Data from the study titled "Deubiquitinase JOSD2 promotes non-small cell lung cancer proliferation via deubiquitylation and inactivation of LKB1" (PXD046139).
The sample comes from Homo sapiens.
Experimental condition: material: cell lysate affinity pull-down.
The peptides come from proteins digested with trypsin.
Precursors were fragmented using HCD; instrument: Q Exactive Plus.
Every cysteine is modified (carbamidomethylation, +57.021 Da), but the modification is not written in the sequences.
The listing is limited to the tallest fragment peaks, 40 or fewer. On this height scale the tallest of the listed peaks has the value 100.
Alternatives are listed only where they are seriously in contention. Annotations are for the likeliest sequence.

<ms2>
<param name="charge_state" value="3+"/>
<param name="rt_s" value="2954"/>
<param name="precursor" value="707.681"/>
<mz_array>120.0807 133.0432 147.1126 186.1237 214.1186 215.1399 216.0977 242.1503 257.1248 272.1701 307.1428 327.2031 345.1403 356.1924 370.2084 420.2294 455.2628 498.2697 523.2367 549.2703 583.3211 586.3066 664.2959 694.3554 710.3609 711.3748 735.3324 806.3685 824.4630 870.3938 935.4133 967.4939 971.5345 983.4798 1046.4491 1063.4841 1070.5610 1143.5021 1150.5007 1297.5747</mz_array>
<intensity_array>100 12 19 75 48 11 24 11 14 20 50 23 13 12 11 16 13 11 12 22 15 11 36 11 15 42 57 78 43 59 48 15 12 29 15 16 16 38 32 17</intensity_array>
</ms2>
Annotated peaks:
  120.0807 imm F
  133.0432 imm C(cam)
  147.1126 y1
  186.1237 a2
  214.1186 b2
  216.0977 internal SQ
  242.1503 internal LQ
  257.1248 internal QQ
  307.1428 y2
  327.2031 b3
  345.1403 internal SQE
  370.2084 internal LQQ
  420.2294 y3
  455.2628 b4
  498.2697 internal LQQQ
  523.2367 y9-18(2+)
  549.2703 y4
  583.3211 b5
  664.2959 y5
  694.3554 b6-17
  711.3748 b6
  735.3324 y6
  806.3685 y7
  824.4630 b7
  935.4133 y8
  971.5345 b8
  1046.4491 y9-17
  1063.4841 y9
  1150.5007 y10
  1297.5747 y11
Ranking:
* NVLQQQLFSQEAADEICK, firm, 99%
Molecular formula: C90H145N25O32S; Theoretical neutral mass: 2120.0208 Da; Matched intensity: 80%; Backbone bonds with an ion: 16 of 17; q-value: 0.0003; Protein: Josephin-2 (JOSD2, Q8TAC2); Residues: 31-48; Organism: Homo sapiens; Measured neutral mass: 2120.021 Da; Termini: one end was not made by the enzyme